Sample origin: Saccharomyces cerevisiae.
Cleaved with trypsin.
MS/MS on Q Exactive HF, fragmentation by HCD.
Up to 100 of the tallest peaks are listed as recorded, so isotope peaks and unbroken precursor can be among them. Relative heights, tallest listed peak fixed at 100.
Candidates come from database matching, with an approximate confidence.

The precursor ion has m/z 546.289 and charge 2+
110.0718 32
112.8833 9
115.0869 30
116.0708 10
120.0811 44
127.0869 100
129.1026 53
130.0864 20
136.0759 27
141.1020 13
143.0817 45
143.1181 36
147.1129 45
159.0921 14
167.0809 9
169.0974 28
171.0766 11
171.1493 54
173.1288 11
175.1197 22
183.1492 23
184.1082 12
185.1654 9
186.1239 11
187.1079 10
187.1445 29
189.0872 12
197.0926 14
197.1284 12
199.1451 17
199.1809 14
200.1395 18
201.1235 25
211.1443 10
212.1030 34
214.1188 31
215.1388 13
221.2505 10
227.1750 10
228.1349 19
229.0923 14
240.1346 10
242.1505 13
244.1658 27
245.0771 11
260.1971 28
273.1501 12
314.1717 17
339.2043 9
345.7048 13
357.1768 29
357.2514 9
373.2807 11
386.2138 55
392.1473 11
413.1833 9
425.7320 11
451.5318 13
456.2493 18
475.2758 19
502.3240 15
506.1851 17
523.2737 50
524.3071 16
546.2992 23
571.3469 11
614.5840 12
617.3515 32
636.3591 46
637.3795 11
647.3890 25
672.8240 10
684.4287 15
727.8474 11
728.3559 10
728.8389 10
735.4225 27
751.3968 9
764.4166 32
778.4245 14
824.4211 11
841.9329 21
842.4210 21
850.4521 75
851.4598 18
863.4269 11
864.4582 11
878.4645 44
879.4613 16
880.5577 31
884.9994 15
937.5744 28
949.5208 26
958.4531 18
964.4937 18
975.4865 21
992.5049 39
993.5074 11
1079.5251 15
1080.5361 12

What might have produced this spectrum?
VNNFDEILK
P(correct): 0.99
Other possibilities: -

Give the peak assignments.
- imm(F), 120.0811
- y1-H2O, 129.1026
- y1-NH3, 130.0864
- y1, 147.1129
- a2, 186.1239
- b2-NH3, 197.0926
- b2, 214.1188
- y2, 260.1971
- y3, 373.2807
- y4, 502.3240
- y5, 617.3515
- y6, 764.4166
- y7, 878.4645
- y7 isotope, 879.4613
- y8-NH3, 975.4865
- y8, 992.5049
- y8 isotope, 993.5074